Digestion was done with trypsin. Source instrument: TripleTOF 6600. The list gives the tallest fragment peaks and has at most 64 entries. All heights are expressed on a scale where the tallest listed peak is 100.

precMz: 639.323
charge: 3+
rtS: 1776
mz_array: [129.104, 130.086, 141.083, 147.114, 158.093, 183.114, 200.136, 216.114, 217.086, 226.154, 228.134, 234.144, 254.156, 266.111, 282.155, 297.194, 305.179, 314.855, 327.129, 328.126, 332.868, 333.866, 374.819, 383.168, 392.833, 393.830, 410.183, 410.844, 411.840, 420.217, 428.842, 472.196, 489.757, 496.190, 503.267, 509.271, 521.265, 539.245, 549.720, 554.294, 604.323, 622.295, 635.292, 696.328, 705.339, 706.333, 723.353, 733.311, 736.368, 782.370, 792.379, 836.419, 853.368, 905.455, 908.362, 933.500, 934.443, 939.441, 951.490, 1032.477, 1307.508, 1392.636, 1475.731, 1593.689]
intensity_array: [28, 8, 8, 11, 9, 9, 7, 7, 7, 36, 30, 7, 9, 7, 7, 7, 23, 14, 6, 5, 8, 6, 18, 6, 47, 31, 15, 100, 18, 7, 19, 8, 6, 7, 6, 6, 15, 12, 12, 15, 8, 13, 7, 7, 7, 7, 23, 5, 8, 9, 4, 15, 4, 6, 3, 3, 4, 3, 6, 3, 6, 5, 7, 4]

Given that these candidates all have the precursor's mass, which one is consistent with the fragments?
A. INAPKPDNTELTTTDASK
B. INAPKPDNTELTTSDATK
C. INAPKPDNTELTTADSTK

A
Match counts for b and y ions: 11 for A, 8 for B and 8 for C.

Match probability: 99%
Matched peaks:
ion	m/z
y1-NH3+	130.086
y1+	147.114
a2+	200.136
b2+	228.134
y2+	234.144
internal APK	297.194
y3+	305.179
internal PDN	327.129
y4+	420.217
y5+	521.265
y6+	622.295
y7-H2O+	705.339
y7-NH3+	706.333
y7+	723.353
y8+	836.419
b9+	951.490
y13+	1392.636